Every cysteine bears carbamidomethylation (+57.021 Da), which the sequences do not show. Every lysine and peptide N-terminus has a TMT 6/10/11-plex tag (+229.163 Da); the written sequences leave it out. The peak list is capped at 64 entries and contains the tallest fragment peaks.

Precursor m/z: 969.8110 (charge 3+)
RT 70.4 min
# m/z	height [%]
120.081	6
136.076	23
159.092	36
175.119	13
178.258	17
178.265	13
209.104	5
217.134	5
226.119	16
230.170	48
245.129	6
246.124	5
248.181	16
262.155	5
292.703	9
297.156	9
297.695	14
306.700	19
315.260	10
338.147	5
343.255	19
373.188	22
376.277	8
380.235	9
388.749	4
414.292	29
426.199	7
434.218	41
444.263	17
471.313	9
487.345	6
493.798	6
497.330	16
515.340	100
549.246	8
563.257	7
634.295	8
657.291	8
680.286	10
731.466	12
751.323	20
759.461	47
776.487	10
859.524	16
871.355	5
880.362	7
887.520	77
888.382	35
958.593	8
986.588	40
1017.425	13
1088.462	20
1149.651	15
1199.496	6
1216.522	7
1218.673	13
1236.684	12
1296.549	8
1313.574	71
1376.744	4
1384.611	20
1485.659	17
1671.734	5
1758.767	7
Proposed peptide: IATPFQVYSWTAPQAEHAMDCVR, secure, 99%
Mods: only the fixed ones
Calculated mass: 2906.4047 Da
Precursor error: +2.2 ppm
Bonds covered: 20 of 22
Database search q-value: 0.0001
Order not fixed by the main ion series: P4-F5, C21-V22
Fragment ions: 515.34 -> b3; 887.52 -> b6; 1313.57 -> y11; 230.17 -> whole tag; 759.46 -> b5; 434.22 -> y3; 986.59 -> b7; 159.09 -> immonium W; 888.38 -> y7; 414.29 -> b2; 136.08 -> immonium Y; 373.19 -> PFQ internal; 1384.61 -> y12; 751.32 -> y6; 1088.46 -> y9; 343.26 -> b1; 1485.66 -> y13; 859.52 -> a6; 226.12 -> PQ internal; 497.33 -> b3-H2O; 1149.65 -> b8; 1017.43 -> y8; 1218.67 -> b9-H2O; 175.12 -> y1; 731.47 -> a5; 1236.68 -> b9; 315.26 -> a1; 680.29 -> y5; 297.16 -> APQ internal; 634.30 -> PQAEHA internal; 958.59 -> a7; 657.29 -> y11^2+; 1296.55 -> y11-NH3; 549.25 -> y4; 563.26 -> PQAEH internal; 1216.52 -> y10; 1758.77 -> y15; 426.20 -> PQAE internal; 487.35 -> a3; 120.08 -> immonium F; 1199.50 -> y10-NH3; 245.13 -> PF internal; 217.13 -> PF-CO internal; 1671.73 -> y14; 209.10 -> HA internal; 338.15 -> AEH internal; 871.36 -> y7-NH3

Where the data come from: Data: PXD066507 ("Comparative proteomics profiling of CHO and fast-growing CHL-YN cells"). Taxonomy: Cricetulus griseus. Conditions of this sample: tmt channels: CHO-K1-IgG cells, CHL-YN-IgG cells, lung tissue (triplicates); fraction: 24. Peptides were produced with trypsin as the protease. The fragmentation method was HCD, and the measurements were made on Orbitrap Fusion Lumos.